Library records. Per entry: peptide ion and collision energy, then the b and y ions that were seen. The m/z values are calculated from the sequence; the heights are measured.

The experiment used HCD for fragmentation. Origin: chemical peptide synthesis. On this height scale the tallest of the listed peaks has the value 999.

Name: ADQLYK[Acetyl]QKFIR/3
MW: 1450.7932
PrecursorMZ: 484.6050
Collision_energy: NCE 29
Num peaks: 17
175.119 130 y1+
187.071 230 b2+
282.187 10 y4++
288.203 70 y2+
315.130 140 b3+
346.216 20 y5++
428.214 20 b4+
431.269 430 y6++
435.271 190 y3+
512.801 999 y7++
563.366 120 y4+
569.343 689 y8++
633.372 210 y9++
690.885 260 y10++
861.531 170 y6+
1024.594 130 y7+
1137.678 30 y8+

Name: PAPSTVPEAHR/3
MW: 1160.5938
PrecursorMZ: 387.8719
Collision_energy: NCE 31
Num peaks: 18
156.593 10 y2++
169.097 160 b2+
175.119 220 y1+
192.111 20 y3++
266.150 20 b3+
305.159 470 y5++
312.178 60 y2+
353.182 40 b4+
383.215 370 y3+
454.230 140 b5+
494.248 40 b10++
497.259 20 y9++
512.258 320 y4+
553.298 30 b6+
609.310 999 y5+
708.379 30 y6+
809.426 50 y7+
896.458 70 y8+

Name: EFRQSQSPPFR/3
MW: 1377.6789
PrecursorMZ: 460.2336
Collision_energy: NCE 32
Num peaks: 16
175.119 160 y1+
210.124 20 y3++
258.650 310 y4++
302.166 10 y5++
322.187 50 y2+
419.240 769 y3+
433.219 50 b3+
516.293 999 y4+
551.791 90 y9++
561.278 40 b4+
603.325 509 y5+
625.325 50 y10++
648.310 110 b5+
731.383 40 y6+
776.369 80 b6+
863.401 50 b7+

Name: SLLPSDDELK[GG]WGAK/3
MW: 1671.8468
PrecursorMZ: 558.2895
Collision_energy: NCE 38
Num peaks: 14
147.113 270 y1+
201.123 999 b2+
218.150 150 y2+
275.171 330 y3+
314.207 50 b3+
461.251 709 y4+
631.804 40 y10++
680.331 320 y11++
703.389 480 y5+
816.473 260 y6+
945.515 150 y7+
1060.542 110 y8+
1175.569 210 y9+
1262.601 410 y10+

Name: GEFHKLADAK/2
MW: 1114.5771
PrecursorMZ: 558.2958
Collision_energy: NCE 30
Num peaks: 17
147.113 330 y1+
187.071 80 b2+
218.150 999 y2+
391.730 220 y7++
404.214 70 y4+
465.264 579 y8++
471.199 140 b4+
485.243 70 b9++
517.298 160 y5+
599.294 180 b5+
645.393 340 y6+
712.378 230 b6+
782.452 200 y7+
783.415 140 b7+
898.442 699 b8+
929.520 80 y8+
969.479 170 b9+

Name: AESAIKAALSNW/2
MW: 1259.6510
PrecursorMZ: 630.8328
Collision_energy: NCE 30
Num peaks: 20
201.087 879 b2+
205.097 999 y1+
288.119 250 b3+
319.140 470 y2+
359.156 350 b4+
406.172 150 y3+
472.240 230 b5+
519.256 50 y4+
590.293 20 y5+
600.335 80 b6+
661.330 20 y6+
671.372 190 b7+
742.409 340 b8+
789.425 220 y7+
855.493 240 b9+
902.509 130 y8+
942.525 150 b10+
973.547 60 y9+
1056.568 230 b11+
1060.579 230 y10+

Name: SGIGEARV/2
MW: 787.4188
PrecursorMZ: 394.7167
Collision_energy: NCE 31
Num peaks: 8
118.086 20 y1+
145.061 60 b2+
258.145 10 b3+
345.224 240 y3+
474.267 80 y4+
531.289 999 y5+
644.373 90 y6+
701.394 70 y7+

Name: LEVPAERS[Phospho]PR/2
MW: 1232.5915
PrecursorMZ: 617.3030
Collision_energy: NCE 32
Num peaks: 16
175.119 130 y1+
243.134 799 b2+
272.172 999 y2+
342.202 70 b3+
398.222 90 b7++
439.170 20 y3+
446.705 490 y7++
496.240 220 y8++
560.761 20 y9++
595.271 40 y4+
639.335 10 b6+
724.314 20 y5+
795.436 140 b7+
892.404 430 y7+
962.434 60 b8+
991.472 50 y8+

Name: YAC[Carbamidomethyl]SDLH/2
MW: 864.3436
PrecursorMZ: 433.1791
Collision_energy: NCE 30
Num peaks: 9
156.077 999 y1+
235.108 270 b2+
269.161 539 y2+
316.129 140 y5++
384.188 130 y3+
395.138 50 b3+
471.220 350 y4+
631.250 819 y5+
702.288 719 y6+

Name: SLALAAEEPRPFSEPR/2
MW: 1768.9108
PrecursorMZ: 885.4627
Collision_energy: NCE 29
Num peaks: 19
175.119 90 y1+
201.123 60 b2+
272.172 999 y2+
385.245 30 b4+
401.214 10 y3+
456.282 30 b5+
493.264 370 y8++
527.319 20 b6+
557.786 80 y9++
656.361 20 b7+
657.826 20 y11++
693.344 20 y12++
732.367 70 y6+
749.886 10 y13++
785.404 50 b8+
841.947 10 y15++
985.521 90 y8+
1038.558 40 b10+
1498.765 430 y13+

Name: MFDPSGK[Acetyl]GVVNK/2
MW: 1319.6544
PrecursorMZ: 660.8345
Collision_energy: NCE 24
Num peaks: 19
147.113 70 y1+
261.156 100 y2+
279.116 240 b2+
360.224 110 y3+
394.143 470 b3+
464.267 689 y9++
516.314 120 y5+
521.780 400 y10++
595.314 70 y11++
686.420 20 y6+
743.441 80 y7+
805.355 60 b7+
830.473 90 y8+
927.526 999 y9+
961.445 60 b9+
1042.553 559 y10+
1060.513 70 b10+
1174.556 10 b11+
1189.621 80 y11+